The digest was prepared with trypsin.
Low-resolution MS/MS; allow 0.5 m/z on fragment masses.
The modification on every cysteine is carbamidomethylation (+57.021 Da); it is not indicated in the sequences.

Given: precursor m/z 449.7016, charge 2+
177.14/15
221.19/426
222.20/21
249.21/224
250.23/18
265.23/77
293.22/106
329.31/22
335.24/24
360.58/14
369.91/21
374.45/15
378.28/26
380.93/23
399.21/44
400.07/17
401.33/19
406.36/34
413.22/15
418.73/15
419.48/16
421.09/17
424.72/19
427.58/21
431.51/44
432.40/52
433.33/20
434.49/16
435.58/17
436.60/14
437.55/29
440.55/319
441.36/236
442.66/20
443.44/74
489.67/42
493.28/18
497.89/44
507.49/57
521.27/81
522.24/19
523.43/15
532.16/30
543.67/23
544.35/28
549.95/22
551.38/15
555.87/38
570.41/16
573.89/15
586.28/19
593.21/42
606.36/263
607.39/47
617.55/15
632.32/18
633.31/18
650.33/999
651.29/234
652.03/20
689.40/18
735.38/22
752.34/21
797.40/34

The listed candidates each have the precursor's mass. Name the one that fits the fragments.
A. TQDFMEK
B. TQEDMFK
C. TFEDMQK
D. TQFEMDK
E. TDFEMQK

C, TFEDMQK. Matching b and y ions: 4 for A, 4 for B, 9 for C, 5 for D and 5 for E.

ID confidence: confident
Fragment assignments: y3 +MQK 406.36 | y4 +D 521.27 | y5 +E 650.33 | y6 +F 797.40 | y6++ 399.21 | b2 +TF 249.21 | b3 +E 378.28 | b6 +DMQ 752.34 | b5-H2O 606.36 | b6-NH3 735.38 | a2 221.19 | parent-H2O++ 440.55 | y4 isotope 522.24 | b5-H2O isotope 607.39 | y5 isotope 651.29